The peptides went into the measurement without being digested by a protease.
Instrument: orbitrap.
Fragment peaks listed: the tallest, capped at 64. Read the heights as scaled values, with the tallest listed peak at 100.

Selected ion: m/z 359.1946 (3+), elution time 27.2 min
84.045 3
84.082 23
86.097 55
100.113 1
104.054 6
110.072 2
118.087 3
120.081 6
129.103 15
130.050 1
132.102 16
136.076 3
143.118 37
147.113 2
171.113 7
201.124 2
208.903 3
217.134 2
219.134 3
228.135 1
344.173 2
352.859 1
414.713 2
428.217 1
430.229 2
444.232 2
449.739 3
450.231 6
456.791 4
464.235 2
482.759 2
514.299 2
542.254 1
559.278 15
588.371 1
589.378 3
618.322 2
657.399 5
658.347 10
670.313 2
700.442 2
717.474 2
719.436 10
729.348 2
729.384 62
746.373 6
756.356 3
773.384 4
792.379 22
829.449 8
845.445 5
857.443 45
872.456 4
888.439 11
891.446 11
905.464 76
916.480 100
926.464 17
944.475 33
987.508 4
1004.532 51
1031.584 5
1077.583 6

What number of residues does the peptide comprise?
9 amino acid residues.

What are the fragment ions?
mz,ion
132.102,y1
219.134,y2
618.322,y5
905.464,y7
1004.532,y8
171.113,b2
729.384,b6
857.443,b7
944.475,b8
201.124,y2-H2O
888.439,y7-NH3
444.232,y7-H2O²⁺
987.508,y8-NH3
926.464,b8-H2O
143.118,a2
829.449,a7
916.480,a8
559.278,int MRRD
84.045,imm Q-NH3
86.097,imm L/I
104.054,imm M

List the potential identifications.
- AVMRRDQSL (confidence 99%)

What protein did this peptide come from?
Proteasome subunit alpha type-7 (PSMA7, O14818), residues 209 to 217.

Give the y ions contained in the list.
y1, y2, y5, y7 and y8.

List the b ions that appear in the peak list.
b2, b6, b7 and b8.

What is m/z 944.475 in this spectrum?
Peak m/z 944.475 -> b8: the first 8 residues (AVMRRDQS), charge 1+.